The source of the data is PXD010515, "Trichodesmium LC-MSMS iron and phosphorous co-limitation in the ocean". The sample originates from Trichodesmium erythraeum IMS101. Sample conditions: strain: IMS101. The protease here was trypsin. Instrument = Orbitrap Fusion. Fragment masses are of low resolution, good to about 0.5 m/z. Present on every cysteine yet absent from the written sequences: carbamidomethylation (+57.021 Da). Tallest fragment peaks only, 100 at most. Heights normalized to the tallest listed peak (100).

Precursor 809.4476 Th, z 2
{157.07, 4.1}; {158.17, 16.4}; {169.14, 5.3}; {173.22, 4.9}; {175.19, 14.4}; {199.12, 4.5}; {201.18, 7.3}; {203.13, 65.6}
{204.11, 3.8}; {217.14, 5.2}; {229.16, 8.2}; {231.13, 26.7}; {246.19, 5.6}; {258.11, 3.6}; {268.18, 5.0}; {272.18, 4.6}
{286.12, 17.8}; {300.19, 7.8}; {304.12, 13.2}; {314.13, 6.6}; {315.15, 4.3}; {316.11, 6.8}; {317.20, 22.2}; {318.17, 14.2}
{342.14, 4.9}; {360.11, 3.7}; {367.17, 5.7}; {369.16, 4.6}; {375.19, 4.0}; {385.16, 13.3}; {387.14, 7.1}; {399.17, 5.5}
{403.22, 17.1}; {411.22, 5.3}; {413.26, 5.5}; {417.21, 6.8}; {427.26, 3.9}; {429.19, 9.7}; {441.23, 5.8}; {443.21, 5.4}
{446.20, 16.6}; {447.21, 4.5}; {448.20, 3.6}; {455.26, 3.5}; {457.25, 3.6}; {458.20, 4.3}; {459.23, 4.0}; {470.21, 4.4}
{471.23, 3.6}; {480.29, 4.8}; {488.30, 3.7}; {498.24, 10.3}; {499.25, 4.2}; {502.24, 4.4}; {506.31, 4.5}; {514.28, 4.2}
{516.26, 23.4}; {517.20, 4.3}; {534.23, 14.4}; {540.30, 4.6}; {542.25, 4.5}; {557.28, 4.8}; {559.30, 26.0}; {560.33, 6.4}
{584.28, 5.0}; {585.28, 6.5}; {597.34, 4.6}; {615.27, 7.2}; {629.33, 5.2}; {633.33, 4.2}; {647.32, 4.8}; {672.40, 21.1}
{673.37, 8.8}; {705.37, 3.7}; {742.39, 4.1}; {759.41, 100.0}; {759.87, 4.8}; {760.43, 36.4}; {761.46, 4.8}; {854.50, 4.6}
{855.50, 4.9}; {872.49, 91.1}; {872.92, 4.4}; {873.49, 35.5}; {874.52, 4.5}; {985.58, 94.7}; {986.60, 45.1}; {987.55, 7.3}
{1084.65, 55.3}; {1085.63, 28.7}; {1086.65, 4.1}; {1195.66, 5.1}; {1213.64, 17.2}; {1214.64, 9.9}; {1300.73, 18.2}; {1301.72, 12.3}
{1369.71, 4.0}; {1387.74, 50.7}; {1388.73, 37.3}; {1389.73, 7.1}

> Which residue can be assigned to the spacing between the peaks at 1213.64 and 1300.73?
Taking the difference yields 87.09, in agreement with serine (S), residue mass 87.03.

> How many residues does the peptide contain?
It contains 15 residues.

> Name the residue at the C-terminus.
R (arginine).

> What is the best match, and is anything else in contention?
MVSSEVLLSLLEAAR (firm)

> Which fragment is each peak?
y1 at 175.19, y2 at 246.19, y3 at 317.20, y4 at 446.20, y5 at 559.30, y6 at 672.40, y7 at 759.41, y8 at 872.49, y9 at 985.58, y10 at 1084.65, y11 at 1213.64, y12 at 1300.73, y13 at 1387.74, b2 at 231.13, b3 at 318.17, b5 at 534.23, b6 at 633.33, b12 at 1301.72, y1-H2O at 157.07, y1-NH3 at 158.17, y2-NH3 at 229.16, y4-NH3 at 429.19, y5-NH3 at 542.25, y7-NH3 at 742.39, y8-H2O at 854.50, y8-NH3 at 855.50, y11-H2O at 1195.66, y13-H2O at 1369.71, b4-H2O at 387.14, b5-H2O at 516.26, b6-H2O at 615.27, a2 at 203.13, y4 isotope at 447.21, y5 isotope at 560.33, y6 isotope at 673.37, y9 isotope at 986.60, y10 isotope at 1085.63, y11 isotope at 1214.64, y13 isotope at 1388.73